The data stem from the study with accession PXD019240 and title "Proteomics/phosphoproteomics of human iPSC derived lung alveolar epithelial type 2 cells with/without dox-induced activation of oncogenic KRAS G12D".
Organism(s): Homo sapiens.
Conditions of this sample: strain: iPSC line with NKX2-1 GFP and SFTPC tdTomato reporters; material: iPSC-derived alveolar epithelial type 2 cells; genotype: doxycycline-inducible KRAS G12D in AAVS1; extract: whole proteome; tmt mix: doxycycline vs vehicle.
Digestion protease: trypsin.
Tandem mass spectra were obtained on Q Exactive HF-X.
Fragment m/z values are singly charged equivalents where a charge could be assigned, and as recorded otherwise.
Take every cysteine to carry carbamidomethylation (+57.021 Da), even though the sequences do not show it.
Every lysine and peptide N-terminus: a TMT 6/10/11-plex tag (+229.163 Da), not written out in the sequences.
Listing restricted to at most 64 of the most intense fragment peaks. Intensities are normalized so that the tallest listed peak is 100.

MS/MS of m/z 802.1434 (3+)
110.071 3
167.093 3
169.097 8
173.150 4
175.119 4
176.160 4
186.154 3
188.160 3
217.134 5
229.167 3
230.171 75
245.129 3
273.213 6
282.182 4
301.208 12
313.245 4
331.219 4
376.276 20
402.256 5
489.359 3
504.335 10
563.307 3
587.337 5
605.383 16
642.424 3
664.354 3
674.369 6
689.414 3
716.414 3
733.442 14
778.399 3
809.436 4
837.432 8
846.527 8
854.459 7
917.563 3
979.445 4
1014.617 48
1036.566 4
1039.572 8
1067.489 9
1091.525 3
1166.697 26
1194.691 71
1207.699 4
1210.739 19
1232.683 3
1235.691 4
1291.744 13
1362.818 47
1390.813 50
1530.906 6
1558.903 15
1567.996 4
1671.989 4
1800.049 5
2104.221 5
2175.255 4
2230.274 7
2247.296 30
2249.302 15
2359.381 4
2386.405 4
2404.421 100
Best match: ATGQSYKPVPAIQTQK - 0.99
Modified residues: only the fixed ones | Formula: C100[13C]12H185N24[15N]3O30 | Monoisotopic mass: 2403.4094 Da | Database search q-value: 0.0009 | From protein: Calcium-dependent secretion activator 2 (CADPS2, Q86UW7) | Residues: 588-603 | Precursor neutral mass: 2403.408 Da | Order taken from the database: G3-Q4
Peak identities: p at 2404.421, whole tag at 230.171, b7 at 1194.691, b9 at 1390.813, y7 at 1014.617, a9 at 1362.818, a7 at 1166.697, y1 at 376.276, y9 at 1210.739, y3 at 605.383, b11 at 1558.903, y4 at 733.442, b8 at 1291.744, b1 at 301.208, y2 at 504.335, internal PA at 169.097, y5 at 846.527, b6 at 837.432, b5 at 674.369, a11 at 1530.906, a1 at 273.213, b4 at 587.337, b13 at 1800.049, y15 at 2104.221, b2 at 402.256, b12 at 1671.989, a6 at 809.436, y10 at 1567.996, internal PAI at 282.182, y4-NH3 at 716.414, y6 at 917.563